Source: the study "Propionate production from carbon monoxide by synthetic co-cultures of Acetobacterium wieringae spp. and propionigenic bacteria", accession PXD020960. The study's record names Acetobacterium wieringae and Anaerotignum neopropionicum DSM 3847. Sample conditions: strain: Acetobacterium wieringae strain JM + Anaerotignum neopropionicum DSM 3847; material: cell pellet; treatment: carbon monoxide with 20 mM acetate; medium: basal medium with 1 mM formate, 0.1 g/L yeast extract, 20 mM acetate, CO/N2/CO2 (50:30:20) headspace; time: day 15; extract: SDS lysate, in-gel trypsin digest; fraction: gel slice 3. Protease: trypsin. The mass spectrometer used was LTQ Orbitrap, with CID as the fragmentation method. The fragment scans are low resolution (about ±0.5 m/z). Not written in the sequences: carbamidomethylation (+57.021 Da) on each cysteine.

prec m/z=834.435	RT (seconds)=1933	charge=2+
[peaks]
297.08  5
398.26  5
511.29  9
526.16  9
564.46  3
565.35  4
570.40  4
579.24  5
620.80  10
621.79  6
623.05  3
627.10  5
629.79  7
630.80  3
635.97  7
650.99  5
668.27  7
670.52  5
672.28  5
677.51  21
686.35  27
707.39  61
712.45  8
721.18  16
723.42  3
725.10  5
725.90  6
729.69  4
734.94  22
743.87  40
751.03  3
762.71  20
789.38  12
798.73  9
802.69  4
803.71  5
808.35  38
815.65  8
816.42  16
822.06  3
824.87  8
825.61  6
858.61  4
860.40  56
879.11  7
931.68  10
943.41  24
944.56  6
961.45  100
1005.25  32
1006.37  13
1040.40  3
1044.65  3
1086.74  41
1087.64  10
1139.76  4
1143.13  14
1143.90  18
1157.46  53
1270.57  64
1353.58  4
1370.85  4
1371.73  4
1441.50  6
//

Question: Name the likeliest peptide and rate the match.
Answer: {"IIAEHGPAATPVLTDY": "99%"}

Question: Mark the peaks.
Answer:
mz,ion
297.08,y2
511.29,y4
707.39,y6
712.45,y14-H2O++
721.18,y14++
734.94,b15-H2O++
743.87,b15++
789.38,b8
808.35,y7
860.40,b9
943.41,b10-H2O
944.56,b10-H2O M+1
961.45,b10
1040.40,b11-H2O
1157.46,b12
1270.57,b13
1371.73,b14
1441.50,y14

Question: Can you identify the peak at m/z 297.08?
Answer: The signal at m/z 297.08 is annotated y2: the last 2 residues (DY), charge 1+.

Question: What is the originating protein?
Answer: Tryptophan synthase alpha chain (trpA, A0A5D0WXX5, Acetobacterium wieringae), residues 240 to 255.